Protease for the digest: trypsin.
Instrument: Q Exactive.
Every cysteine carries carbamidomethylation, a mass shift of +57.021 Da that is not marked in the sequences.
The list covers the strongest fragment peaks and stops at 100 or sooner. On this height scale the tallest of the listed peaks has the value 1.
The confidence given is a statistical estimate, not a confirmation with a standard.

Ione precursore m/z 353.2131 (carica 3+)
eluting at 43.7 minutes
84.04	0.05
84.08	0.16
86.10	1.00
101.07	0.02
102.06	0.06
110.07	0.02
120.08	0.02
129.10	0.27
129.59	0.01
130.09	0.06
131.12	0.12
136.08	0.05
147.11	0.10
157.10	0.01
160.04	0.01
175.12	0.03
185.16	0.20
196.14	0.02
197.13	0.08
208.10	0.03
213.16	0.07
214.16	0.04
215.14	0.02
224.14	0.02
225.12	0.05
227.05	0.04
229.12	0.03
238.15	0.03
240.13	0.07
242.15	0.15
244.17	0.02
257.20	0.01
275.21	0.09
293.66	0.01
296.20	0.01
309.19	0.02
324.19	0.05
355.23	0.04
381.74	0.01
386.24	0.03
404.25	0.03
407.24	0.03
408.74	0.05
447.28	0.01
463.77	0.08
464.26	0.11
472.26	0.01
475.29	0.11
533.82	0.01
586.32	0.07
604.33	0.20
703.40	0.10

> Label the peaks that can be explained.
y1 +K (147.11) | y2 +K (275.21) | y3 +E (404.25) | y4 +A (475.29) | y4^2+ (238.15) | y5 +E (604.33) | y6 +V (703.40) | y7^2+ +L (408.74) | b2 +LQ (242.15) | b3 +L (355.23) | y1-18 (129.10) | y1-17 (130.09) | y2-18 (257.20) | y2-17^2+ (129.59) | y3-18 (386.24) | y5-18 (586.32) | y5-18^2+ (293.66) | y8-18^2+ (463.77) | y8-17^2+ (464.26) | b2-18 (224.14) | b2-17 (225.12) | a2 (214.16) | LV-28 internal (185.16) | LV internal (213.16) | VE internal (229.12) | imm E-18 (84.04) | imm K-17 (84.08) | imm L/I (86.10) | imm Q (101.07) | imm E (102.06)

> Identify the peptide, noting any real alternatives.
LQLVEAEKK - 99%

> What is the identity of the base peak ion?
The peak at m/z 86.10 comes from imm L/I, that is, the immonium ion of leucine or isoleucine.

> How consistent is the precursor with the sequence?
The error is -0.4 ppm, given a calculated m/z of 353.2132.

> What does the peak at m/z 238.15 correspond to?
m/z 238.15 represents y4^2+, namely the last 4 residues (AEKK), charge 2+.